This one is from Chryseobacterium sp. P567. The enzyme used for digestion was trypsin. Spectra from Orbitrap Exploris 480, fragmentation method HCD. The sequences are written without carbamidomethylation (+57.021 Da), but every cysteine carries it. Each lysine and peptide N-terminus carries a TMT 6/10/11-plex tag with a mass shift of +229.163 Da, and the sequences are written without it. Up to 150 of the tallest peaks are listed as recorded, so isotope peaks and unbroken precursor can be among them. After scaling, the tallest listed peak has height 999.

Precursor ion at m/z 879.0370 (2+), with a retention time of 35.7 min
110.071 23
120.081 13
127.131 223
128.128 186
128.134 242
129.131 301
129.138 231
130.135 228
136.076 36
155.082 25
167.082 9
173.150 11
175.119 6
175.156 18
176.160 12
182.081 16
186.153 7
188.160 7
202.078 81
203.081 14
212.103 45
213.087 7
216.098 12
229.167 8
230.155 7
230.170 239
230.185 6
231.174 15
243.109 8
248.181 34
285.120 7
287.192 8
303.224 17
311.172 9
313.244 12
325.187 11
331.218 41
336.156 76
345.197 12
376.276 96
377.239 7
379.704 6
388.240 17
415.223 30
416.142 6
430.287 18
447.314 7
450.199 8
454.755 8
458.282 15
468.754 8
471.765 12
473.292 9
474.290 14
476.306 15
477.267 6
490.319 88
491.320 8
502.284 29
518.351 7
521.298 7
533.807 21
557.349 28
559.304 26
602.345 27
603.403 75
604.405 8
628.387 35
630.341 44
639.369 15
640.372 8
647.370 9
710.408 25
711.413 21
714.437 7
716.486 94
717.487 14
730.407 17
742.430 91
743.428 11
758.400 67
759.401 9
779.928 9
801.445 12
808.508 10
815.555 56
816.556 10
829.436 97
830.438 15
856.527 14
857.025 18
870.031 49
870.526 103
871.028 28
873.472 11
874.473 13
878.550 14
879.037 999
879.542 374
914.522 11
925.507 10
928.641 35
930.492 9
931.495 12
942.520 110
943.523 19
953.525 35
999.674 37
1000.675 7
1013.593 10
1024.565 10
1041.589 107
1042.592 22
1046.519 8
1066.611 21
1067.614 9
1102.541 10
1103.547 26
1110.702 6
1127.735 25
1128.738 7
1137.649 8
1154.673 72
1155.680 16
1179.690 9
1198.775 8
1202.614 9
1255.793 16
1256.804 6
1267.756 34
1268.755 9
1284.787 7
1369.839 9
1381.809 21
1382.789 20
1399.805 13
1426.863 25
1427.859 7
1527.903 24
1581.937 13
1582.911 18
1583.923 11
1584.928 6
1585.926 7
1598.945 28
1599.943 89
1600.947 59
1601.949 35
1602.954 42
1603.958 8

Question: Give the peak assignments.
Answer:
376.276  y1+
490.319  y2+
603.403  y3+
716.486  y4+
815.555  y5+
928.641  y6+
999.674  y7+
1127.735  y8+
1198.775  y9+
1255.793  y10+
1369.839  y11+
1426.863  y12+
331.218  b1+
388.240  b2+
502.284  b3+
559.304  b4+
630.341  b5+
758.400  b6+
829.436  b7+
942.520  b8+
1041.589  b9+
1154.673  b10+
1267.756  b11+
1381.809  b12+
473.292  y2-NH3+
1110.702  y8-NH3+
1024.565  b9-NH3+
1137.649  b10-NH3+
303.224  a1+
474.290  a3+
602.345  a5+
730.407  a6+
801.445  a7+
914.522  a8+
1013.593  a9+
870.031  p-H2O++
870.526  p-NH3++
879.037  p++
243.109  NGA internal
230.170  whole tag
127.131  reporter ion
128.128  reporter ion
128.134  reporter ion
129.131  reporter ion
129.138  reporter ion
130.135  reporter ion
231.174  whole tag iso1
491.320  y2+ iso1
604.405  y3+ iso1
717.487  y4+ iso1
759.401  b6+ iso1
816.556  y5+ iso1
830.438  b7+ iso1
871.028  p-NH3++ iso1
879.542  p++ iso1
943.523  b8+ iso1
1000.675  y7+ iso1
1042.592  b9+ iso1
1128.738  y8+ iso1
1155.680  b10+ iso1
1256.804  y10+ iso1
1268.755  b11+ iso1
1427.859  y12+ iso1

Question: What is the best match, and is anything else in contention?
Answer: TGNGAQALVLLNK
ID confidence: 99%

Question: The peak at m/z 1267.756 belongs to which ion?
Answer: Peak m/z 1267.756 -> b11+: the first 11 residues (TGNGAQALVLL), charge 1+.

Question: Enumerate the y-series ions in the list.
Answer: y1, y2, y3, y4, y5, y6, y7, y8, y9, y10, y11 and y12.

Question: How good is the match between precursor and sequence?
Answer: A theoretical m/z of 879.0379 puts the error at -1.0 ppm.

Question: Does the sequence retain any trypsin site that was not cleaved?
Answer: No missed cleavages.